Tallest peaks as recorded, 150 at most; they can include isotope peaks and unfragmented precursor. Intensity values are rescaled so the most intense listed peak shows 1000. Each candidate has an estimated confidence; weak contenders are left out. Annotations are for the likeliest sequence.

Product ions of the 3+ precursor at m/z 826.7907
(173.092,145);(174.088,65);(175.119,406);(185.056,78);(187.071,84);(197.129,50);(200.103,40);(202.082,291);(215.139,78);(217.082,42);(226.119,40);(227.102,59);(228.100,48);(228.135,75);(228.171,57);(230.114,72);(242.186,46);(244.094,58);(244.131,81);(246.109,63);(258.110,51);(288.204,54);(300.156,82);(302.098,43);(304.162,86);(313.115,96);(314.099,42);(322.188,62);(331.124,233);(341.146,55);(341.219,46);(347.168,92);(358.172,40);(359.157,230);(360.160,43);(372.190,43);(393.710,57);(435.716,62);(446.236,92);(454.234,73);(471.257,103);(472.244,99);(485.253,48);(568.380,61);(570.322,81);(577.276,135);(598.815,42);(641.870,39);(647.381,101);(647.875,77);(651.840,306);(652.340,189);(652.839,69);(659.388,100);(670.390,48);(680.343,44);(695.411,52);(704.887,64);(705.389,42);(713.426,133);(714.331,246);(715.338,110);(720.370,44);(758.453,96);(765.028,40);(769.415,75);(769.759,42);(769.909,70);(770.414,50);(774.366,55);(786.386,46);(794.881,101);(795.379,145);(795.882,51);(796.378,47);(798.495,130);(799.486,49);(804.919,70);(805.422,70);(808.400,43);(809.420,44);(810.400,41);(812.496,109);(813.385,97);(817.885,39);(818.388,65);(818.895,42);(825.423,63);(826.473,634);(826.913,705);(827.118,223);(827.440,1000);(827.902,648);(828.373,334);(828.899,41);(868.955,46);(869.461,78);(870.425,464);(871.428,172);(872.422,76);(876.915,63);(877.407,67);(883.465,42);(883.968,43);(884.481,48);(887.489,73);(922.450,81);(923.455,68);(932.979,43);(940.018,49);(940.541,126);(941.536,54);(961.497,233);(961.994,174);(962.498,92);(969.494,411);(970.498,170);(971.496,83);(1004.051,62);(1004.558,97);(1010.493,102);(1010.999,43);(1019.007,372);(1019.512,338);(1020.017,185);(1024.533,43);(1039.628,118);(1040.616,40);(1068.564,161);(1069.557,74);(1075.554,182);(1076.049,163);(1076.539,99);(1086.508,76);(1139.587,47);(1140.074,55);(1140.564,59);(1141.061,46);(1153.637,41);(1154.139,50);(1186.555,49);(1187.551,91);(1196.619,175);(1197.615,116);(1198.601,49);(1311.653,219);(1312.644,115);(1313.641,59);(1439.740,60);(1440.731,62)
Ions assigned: {"175.119": "y1 +R", "347.168": "y3 +GD", "174.088": "y3^2", "446.236": "y4 +V", "577.276": "y5 +M", "714.331": "y6 +H", "870.425": "y8 +GV", "435.716": "y8^2", "969.494": "y9 +V", "485.253": "y9^2", "1068.564": "y10 +V", "1139.587": "y11 +A", "1196.619": "y12 +G", "598.815": "y12^2", "1311.653": "y13 +D", "1439.740": "y14 +K", "720.370": "y14^2", "883.465": "y17^2 +VQV", "940.018": "y18^2 +L", "1004.051": "y19^2 +K", "1153.637": "y22^2 +GEI", "173.092": "b2 +TA", "230.114": "b3 +G", "359.157": "b4 +E", "472.244": "b5 +I", "713.426": "b7 +KL", "812.496": "b8 +V", "940.541": "b9 +Q", "1039.628": "b10 +V", "641.870": "b12^2 +KD", "670.390": "b13^2 +G", "341.146": "b4-H2O", "454.234": "b5-H2O", "695.411": "b7-H2O", "187.071": "int GE", "228.135": "int VQ", "228.171": "int VK", "242.186": "int IK", "244.094": "int DGA", "244.131": "int KD", "258.110": "int AGE", "300.156": "int GEI", "341.219": "int LVQ", "372.190": "int KDGA", "471.257": "int QVKD", "360.160": "b4 iso1", "715.338": "y6 iso1", "871.428": "y8 iso1", "883.968": "y17^2 iso1", "970.498": "y9 iso1", "971.496": "y9 iso2", "1004.558": "y19^2 iso1", "1154.139": "y22^2 iso1", "1197.615": "y12 iso1", "1440.731": "y14 iso1"}
Interpretation: TAGEIKLVQVKDGAVVGVHMVGDR (firm)
Modified residues: none
Formula: C107H184N32O33S
Monoisotopic mass: 2477.3424 Da
Precursor mass error: +3.2 ppm
Bonds covered: 20 of 23
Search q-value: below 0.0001
Protein: Dihydrolipoyl dehydrogenase (lpdA, A0ABY6I409)
Organism: Streptomyces peucetius

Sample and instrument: Organism: Streptomyces peucetius subsp. caesius. The protease used was trypsin. Instrument = Q Exactive HF; fragmentation = HCD.